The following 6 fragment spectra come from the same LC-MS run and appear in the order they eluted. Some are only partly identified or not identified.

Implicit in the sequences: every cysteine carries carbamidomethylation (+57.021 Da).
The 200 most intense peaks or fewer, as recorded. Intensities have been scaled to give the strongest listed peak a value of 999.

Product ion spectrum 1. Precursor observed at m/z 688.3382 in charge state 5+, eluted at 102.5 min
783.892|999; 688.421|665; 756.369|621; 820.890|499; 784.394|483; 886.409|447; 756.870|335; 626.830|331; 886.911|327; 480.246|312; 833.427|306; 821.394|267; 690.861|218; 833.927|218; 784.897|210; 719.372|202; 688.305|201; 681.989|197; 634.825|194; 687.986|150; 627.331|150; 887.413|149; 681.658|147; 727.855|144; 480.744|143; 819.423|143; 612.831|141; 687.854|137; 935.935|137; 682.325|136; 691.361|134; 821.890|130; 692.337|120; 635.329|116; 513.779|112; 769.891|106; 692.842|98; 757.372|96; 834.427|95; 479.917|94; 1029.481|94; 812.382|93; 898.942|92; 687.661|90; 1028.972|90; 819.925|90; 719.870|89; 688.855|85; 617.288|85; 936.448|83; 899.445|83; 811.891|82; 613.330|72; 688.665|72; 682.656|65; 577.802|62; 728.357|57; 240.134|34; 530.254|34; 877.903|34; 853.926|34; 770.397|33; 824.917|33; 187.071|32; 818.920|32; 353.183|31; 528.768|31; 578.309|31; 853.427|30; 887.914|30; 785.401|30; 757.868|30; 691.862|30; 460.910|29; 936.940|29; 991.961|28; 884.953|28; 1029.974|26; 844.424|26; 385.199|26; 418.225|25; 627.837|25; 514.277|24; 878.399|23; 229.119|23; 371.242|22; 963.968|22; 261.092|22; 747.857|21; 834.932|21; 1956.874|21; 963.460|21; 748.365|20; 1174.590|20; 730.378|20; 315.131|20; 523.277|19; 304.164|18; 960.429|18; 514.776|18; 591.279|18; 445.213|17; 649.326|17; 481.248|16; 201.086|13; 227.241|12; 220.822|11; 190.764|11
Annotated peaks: int(GE) 187.071; int(EV) 229.119; int(ME) 261.092; int(QGE) 315.131; y3 371.242; b10+++ 385.199; b11+++ 418.225; b12+++ 460.910; b13+++ 479.917; b8++ 480.246; b8++ 13C 480.744; b8++ 13C2 481.248; y10++ 513.779; y10++ 13C 514.277; y10++ 13C2 514.776; b9++ 528.768; y11++ 577.802; y11++ 13C 578.309; y17+++ 591.279; b11++ 626.830; b11++ 13C 627.331; b11++ 13C2 627.837; y12++ 634.825; y12++ 13C 635.329; b12++ 690.861; b12++ 13C 691.361; b12++ 13C2 691.862; y13++ 692.337; y13++ 13C 692.842; b13++ 719.372; b13++ 13C 719.870; y14++ 727.855; y14++ 13C 728.357; y15-NH3++ 747.857; y15-NH3++ 13C 748.365; y15++ 756.369; y15++ 13C 756.870; y15++ 13C2 757.372; y15++ 13C3 757.868; b14++ 783.892; b14++ 13C 784.394; b14++ 13C2 784.897; b14++ 13C3 785.401; y16-H2O++ 811.891; y16-NH3++ 812.382; y16++ 820.890; y16++ 13C 821.394; y16++ 13C2 821.890; b15-NH3++ 824.917; b15++ 833.427; b15++ 13C 833.927; b15++ 13C2 834.427; b15++ 13C3 834.932; y17-NH3++ 877.903; y17-NH3++ 13C 878.399; y17++ 886.409; y17++ 13C 886.911; y17++ 13C2 887.413; y17++ 13C3 887.914; b16++ 898.942; b16++ 13C 899.445; y18++ 935.935; b17++ 963.460; b17++ 13C 963.968; b18++ 991.961; y20++ 1028.972; y20++ 13C 1029.481; y20++ 13C2 1029.974
Sequence: GRRPQYSNPPVQGEVMEGADNQGAGEQGRPVR selected as M+1
Assignment confidence: very likely
Calculated monoisotopic mass: 3435.6450 Da
Matched intensity: 74%
Order taken from the database: G1-N8, G23-R29, P30-R32

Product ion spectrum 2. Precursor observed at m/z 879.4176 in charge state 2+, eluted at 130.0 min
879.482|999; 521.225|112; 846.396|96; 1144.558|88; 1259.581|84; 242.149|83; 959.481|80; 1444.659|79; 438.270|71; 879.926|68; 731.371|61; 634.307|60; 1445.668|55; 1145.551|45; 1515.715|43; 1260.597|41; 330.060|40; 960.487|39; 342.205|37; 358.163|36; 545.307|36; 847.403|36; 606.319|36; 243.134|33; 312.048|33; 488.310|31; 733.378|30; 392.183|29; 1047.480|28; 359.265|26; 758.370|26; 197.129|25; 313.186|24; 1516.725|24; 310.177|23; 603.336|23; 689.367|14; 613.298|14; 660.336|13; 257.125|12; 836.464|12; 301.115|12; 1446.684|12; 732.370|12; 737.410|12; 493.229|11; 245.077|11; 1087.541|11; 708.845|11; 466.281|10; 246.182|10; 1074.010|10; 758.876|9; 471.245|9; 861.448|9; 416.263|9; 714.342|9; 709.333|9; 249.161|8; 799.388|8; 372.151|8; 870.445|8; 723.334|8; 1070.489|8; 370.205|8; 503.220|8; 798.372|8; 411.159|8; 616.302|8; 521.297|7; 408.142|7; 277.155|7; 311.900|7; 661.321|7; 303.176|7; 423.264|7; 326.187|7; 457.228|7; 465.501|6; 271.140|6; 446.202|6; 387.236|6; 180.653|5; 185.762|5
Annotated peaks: b3 242.149; int(EL) 243.134; int(DE) 245.077; int(AGQ) 257.125; int(GQD) 301.115; y2 303.176; b4 313.186; int(DEL) 358.163; b5 370.205; int(AGQD) 372.151; y3 416.263; y8-H2O++ 471.245; y4 545.307; b7 613.298; y5 660.336; y6-NH3 714.342; y6 731.371; y6 13C 732.370; y14++ 758.370; y14++ 13C 758.876; b9 798.372; y15-NH3++ 799.388; y7 846.396; y7 13C 847.403; y8 959.481; y8 13C 960.487; y9 1087.541; y10 1144.558; y11 1259.581; y13 1444.659; y13 13C 1445.668; y14 1515.715; y14 13C 1516.725
Sequence: AAVAGQDGQIDADELQR selected as M+1
Assignment confidence: very likely
Calculated monoisotopic mass: 1755.8388 Da
Matched intensity: 35%
Order taken from the database: A1-V3, Q16-R17

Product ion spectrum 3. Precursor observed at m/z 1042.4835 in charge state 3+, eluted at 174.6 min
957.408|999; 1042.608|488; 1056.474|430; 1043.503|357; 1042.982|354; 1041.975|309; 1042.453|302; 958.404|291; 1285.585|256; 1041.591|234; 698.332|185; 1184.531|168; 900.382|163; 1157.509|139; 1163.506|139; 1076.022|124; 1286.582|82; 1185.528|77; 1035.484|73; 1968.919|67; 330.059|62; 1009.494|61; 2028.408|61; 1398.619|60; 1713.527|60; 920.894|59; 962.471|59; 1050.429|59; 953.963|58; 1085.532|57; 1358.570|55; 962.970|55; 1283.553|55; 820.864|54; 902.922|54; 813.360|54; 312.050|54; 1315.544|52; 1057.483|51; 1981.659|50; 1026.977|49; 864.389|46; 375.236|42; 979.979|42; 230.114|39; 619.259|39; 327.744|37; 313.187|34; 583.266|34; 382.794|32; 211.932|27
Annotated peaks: int(TQ) 230.114; y3 375.236; y5 698.332; y6 813.360; b17++ 820.864; b18++ 864.389; y7 900.382; y8 957.408; y8 13C 958.404; b21-NH3++ 1026.977; b21++ 1035.484; y9 1056.474; y9 13C 1057.483; b22-H2O++ 1076.022; b12 1157.509; y10 1184.531; y10 13C 1185.528; y11 1285.585; y11 13C 1286.582; y18 1968.919
Sequence: SSSSTQGVTNHAPLSGESLTQVGSDCYTVR
Assignment confidence: very likely
Calculated monoisotopic mass: 3124.4367 Da
Matched intensity: 50%
Order taken from the database: S1-A12, P13-E17, C26-Y27, T28-R30

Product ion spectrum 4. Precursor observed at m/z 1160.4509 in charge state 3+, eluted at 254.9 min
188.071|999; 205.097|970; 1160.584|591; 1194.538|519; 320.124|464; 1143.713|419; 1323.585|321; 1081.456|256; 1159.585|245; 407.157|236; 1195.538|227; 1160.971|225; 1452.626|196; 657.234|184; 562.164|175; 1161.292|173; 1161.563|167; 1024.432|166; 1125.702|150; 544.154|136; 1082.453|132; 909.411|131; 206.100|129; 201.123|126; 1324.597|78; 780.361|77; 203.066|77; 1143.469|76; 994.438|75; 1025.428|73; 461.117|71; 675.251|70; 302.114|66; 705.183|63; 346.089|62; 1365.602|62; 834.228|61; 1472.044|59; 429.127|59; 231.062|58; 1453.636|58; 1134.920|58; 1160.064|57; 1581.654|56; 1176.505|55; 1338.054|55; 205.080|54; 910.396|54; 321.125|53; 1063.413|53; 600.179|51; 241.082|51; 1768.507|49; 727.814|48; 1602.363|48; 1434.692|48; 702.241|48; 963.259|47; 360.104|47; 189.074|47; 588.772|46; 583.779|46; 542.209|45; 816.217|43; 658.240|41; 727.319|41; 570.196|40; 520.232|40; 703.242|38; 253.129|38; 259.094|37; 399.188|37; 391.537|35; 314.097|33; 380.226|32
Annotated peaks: b2 201.123; int(SD) 203.066; y1 205.097; y1 13C 206.100; int(DD) 231.062; int(EE-H2O) 241.082; int(EE) 259.094; y2-H2O 302.114; y2 320.124; y2 13C 321.125; int(DDD) 346.089; int(DED) 360.104; y3 407.157; int(DDDD) 461.117; y4 520.232; b11-H2O++ 588.772; b7 780.361; b8 909.411; b9 1024.432; b9 13C 1025.428; b10 1081.456; b10 13C 1082.453; b20-NH3++ 1134.920; b11 1194.538; b11 13C 1195.538; b12 1323.585; b12 13C 1324.597; b13 1452.626; b13 13C 1453.636; b26-NH3++ 1472.044; b14 1581.654
Sequence: TVAQQHDEDGIEEEDDDDDEIDDDDTISDW
Assignment confidence: very likely
Calculated monoisotopic mass: 3478.3088 Da
Matched intensity: 49%
Order taken from the database: T1-V2, A3-D7, D15-T26

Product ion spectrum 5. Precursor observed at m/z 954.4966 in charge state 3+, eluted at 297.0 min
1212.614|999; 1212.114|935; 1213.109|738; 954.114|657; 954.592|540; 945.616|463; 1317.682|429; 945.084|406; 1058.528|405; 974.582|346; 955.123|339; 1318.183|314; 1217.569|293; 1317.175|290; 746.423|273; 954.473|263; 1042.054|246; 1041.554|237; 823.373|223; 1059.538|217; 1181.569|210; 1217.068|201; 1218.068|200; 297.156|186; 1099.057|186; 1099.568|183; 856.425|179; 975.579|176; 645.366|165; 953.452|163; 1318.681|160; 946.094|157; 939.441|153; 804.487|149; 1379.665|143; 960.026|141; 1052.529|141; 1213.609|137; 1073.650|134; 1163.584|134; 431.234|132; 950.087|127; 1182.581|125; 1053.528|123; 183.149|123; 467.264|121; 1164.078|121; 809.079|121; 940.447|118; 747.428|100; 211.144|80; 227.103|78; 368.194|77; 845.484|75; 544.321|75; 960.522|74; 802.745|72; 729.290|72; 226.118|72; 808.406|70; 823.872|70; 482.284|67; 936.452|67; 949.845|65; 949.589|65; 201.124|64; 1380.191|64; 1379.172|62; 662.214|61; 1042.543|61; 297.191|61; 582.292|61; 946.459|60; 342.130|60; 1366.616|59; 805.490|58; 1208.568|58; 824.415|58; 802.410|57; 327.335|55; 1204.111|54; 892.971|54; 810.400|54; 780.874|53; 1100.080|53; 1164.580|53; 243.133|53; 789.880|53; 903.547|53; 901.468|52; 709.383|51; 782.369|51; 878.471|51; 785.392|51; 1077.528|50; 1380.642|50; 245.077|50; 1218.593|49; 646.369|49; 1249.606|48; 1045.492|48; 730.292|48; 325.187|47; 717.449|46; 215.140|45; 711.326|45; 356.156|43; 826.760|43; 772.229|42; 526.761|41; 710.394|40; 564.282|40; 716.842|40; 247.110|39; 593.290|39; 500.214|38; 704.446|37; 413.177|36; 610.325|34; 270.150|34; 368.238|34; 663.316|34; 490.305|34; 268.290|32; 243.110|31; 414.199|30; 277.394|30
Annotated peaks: a2 201.124; int(PED) 342.130; y3 431.234; y4 544.321; y5 645.366; y5 13C 646.369; y6 746.423; y6 13C 747.428; y7 845.484; y16++ 960.026; y16++ 13C 960.522; y17++ 1041.554; y17++ 13C 1042.054; b18++ 1058.528; y18++ 1099.057; y18++ 13C 1099.568; y19++ 1163.584; y19++ 13C 1164.078; y19++ 13C2 1164.580; y20++ 1212.114; y20++ 13C 1212.614; y20++ 13C2 1213.109; y20++ 13C3 1213.609; y22++ 1317.175; y22++ 13C 1317.682; y22++ 13C2 1318.183; y22++ 13C3 1318.681
Sequence: VEPLPEDYYTRPVNLTEVTTLQQR
Assignment confidence: very likely
Calculated monoisotopic mass: 2860.4607 Da
Matched intensity: 39%
Order taken from the database: V1-E2, P3-L4, Y9-E17, Q22-R24

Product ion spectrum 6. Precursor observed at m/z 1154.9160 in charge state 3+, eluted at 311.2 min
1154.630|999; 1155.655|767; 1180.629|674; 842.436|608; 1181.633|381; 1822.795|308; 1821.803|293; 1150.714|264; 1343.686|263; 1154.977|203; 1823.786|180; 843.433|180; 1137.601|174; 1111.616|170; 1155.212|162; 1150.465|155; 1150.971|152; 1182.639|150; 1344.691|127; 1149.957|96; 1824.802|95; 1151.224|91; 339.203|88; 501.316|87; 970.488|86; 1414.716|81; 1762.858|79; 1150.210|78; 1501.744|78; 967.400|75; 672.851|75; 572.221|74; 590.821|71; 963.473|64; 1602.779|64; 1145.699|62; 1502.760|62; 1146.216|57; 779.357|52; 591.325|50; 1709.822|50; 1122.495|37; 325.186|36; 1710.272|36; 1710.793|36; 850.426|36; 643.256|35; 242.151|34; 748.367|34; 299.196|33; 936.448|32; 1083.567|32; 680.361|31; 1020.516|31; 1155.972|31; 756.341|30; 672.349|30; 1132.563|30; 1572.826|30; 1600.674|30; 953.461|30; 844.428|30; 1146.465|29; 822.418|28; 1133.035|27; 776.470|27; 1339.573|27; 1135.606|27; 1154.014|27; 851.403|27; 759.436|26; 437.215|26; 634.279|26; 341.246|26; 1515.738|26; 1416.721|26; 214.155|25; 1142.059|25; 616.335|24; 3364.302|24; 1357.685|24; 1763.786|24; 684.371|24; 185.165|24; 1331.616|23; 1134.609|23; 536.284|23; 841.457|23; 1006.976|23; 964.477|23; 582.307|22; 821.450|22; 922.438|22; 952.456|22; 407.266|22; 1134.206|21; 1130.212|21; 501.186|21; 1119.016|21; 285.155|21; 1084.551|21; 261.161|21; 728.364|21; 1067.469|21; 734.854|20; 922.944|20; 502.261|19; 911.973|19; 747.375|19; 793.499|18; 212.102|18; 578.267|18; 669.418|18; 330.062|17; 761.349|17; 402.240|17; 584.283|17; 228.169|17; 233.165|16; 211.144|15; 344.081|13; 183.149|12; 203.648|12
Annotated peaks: int(PL-CO) 183.149; int(PL) 211.144; int(NP) 212.102; a2 214.155; int(VK) 228.169; int(FL-CO) 233.165; b2 242.151; int(FL) 261.161; int(PLN) 325.186; int(PLQ) 339.203; y3 402.240; y4 501.316; y10-NH3++ 582.307; y10++ 590.821; y10++ 13C 591.325; y5 616.335; y11++ 672.349; y6-NH3 728.364; b7-NH3 776.470; b7 793.499; y7 842.436; y7 13C 843.433; b15-NH3++ 922.438; b15-NH3++ 13C 922.944; y8-NH3 953.461; y8 970.488; y9 1083.567; b19-H2O++ 1133.035; b10-H2O 1134.609; b10-NH3 1135.606; b19++ 1142.059; y10 1180.629; y10 13C 1181.633; y10 13C2 1182.639; y11 1343.686; y11 13C 1344.691; y12 1414.716; y13 1501.744; b13 1572.826; y27-NH3++ 1602.779; y15 1762.858
Sequence: QIVKPLNPN[Deamidated]FCFLQCTSAYPLQPEDVNLR
Assignment confidence: likely
Alternatives: QIVKPLN[Deamidated]PNFCFLQCTSAYPLQPEDVNLR (long shot)

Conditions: Origin (species): Homo sapiens. Conditions of this sample: material: cell lysate tryptic digest; method: 1D RP UHPLC-MS/MS, 480 min gradient. Peptides were fragmented with HCD.